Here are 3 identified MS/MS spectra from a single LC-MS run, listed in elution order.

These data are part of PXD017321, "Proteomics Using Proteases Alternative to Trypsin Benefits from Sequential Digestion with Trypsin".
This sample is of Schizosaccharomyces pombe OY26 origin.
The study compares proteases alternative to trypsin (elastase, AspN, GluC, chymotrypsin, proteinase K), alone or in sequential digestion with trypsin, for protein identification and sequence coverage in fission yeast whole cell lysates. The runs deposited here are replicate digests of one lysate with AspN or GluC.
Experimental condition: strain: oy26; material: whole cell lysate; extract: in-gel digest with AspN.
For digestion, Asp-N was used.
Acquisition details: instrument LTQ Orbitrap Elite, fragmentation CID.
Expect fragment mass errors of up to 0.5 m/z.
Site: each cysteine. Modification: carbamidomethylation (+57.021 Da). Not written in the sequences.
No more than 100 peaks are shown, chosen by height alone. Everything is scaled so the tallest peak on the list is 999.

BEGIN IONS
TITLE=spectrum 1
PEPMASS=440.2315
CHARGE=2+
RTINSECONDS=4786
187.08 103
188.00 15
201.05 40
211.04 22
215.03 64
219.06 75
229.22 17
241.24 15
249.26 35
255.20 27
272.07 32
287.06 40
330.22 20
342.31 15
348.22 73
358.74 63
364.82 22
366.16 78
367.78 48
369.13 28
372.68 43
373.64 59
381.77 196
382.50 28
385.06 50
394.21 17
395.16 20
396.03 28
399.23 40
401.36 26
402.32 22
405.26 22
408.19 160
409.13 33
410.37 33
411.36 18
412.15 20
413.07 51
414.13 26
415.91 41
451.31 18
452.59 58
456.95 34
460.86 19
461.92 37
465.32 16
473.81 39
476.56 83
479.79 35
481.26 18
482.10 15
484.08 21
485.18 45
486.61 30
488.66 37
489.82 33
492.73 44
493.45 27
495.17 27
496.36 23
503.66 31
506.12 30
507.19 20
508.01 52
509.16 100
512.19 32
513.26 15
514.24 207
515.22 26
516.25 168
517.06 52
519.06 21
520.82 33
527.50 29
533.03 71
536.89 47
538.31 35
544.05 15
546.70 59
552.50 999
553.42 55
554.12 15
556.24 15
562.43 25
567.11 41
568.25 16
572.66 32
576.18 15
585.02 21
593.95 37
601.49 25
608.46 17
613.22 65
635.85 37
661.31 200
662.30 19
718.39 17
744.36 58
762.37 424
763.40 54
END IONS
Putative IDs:
- DRIEFTV (almost certain)
Peak annotations: y2 219.06, b2 272.07, y3 366.16, b6 2+ 381.77, b4 514.24, b4 isotope 515.22, b5 661.31, b5 isotope 662.30, b6-H2O 744.36, b6 762.37, b6 isotope 763.40

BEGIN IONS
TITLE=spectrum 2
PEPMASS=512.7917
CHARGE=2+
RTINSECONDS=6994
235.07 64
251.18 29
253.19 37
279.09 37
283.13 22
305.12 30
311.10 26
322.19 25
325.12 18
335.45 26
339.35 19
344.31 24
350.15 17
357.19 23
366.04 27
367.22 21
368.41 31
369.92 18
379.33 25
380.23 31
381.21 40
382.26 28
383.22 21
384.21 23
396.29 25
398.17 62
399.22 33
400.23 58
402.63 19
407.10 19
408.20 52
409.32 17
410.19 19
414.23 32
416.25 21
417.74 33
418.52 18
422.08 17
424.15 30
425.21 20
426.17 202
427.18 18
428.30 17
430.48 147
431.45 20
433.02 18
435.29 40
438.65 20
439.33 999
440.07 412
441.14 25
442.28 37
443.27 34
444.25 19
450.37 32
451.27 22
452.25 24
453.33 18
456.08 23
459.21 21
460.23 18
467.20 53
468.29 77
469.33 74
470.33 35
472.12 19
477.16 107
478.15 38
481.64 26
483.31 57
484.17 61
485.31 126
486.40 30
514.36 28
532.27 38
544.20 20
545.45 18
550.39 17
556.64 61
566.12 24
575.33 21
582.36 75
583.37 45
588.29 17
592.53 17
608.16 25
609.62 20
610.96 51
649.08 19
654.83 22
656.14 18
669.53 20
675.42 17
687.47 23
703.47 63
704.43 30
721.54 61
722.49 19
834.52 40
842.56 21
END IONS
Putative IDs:
- [+42.0106]-MLRLFRF (almost certain)
Peak annotations: y2 322.19, b3-NH3 426.17, b3-NH3 isotope 427.18, b6 2+ 430.48, y4 582.36, b5 703.47, b5 isotope 704.43, b6-NH3 842.56

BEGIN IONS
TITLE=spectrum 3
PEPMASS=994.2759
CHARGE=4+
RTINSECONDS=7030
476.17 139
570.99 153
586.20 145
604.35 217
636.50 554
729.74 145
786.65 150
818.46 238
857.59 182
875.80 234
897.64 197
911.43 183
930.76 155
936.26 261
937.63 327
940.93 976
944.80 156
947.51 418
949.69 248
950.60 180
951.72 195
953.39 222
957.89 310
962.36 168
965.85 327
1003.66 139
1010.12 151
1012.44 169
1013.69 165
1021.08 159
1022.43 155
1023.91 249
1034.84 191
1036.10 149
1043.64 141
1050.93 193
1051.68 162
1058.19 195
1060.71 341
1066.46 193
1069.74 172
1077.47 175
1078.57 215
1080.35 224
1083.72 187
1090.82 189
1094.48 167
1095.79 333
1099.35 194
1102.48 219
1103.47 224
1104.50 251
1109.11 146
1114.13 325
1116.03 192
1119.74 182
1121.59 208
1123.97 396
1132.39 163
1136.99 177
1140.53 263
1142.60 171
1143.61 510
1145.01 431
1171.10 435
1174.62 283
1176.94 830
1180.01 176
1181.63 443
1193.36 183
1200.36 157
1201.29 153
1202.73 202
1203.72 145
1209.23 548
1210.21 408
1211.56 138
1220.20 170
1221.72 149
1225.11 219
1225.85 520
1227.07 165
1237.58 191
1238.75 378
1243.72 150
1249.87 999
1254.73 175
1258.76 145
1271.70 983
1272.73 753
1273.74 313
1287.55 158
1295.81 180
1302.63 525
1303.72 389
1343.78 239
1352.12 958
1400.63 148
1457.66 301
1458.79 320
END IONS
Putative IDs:
- MLRKTNLSNITTLLRSARCMNRMPQLRFEHTKG (highly likely)
Peak annotations: b7 857.59, b17 2+ 957.89, y17 2+ 1066.46, b20 2+ 1181.63, b11-H2O 1254.73, y11 1343.78, y22 2+ 1352.12, y24 2+ 1458.79